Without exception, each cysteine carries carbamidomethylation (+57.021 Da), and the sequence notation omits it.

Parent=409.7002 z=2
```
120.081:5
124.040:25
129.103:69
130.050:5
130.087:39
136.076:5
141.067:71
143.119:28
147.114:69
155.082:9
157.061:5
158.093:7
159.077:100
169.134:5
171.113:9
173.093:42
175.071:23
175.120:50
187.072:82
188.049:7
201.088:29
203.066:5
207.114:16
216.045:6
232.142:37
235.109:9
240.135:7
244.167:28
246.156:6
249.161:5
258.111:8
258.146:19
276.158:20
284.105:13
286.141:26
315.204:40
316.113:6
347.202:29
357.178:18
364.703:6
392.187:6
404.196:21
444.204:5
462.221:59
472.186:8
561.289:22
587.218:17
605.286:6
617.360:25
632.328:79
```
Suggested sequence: GEAVDAEK
Match confidence: 0.99
Mods: none
Formula: C33H55N9O15
Theoretical neutral mass: 817.3818 Da
Error: +5.0 ppm
Intensity explained: 59%
Bonds covered: 5 of 7
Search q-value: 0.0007
Precursor neutral mass: 817.386 Da
Explained peaks: 159.077 -> a2 | 187.072 -> b2 | 632.328 -> y6 | 129.103 -> y1-H2O | 147.114 -> y1 | 462.221 -> y4 | 173.093 -> internal-EA-CO | 130.087 -> y1-NH3 | 201.088 -> internal-EA | 143.119 -> internal-AV-CO | 286.141 -> internal-AVD | 561.289 -> y5 | 276.158 -> y2 | 258.146 -> y2-H2O | 357.178 -> b4 | 171.113 -> internal-AV | 258.111 -> b3 | 316.113 -> internal-DAE

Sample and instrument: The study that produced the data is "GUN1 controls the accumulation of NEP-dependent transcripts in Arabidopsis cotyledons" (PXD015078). Source species: Arabidopsis thaliana. Recorded for this sample: strain: Col-0; genotype: wild type; material: seedlings (cotyledons); treatment: lincomycin; time: 6 days after sowing; extract: soluble protein fraction. The digest was prepared with trypsin. Data were collected on Q Exactive.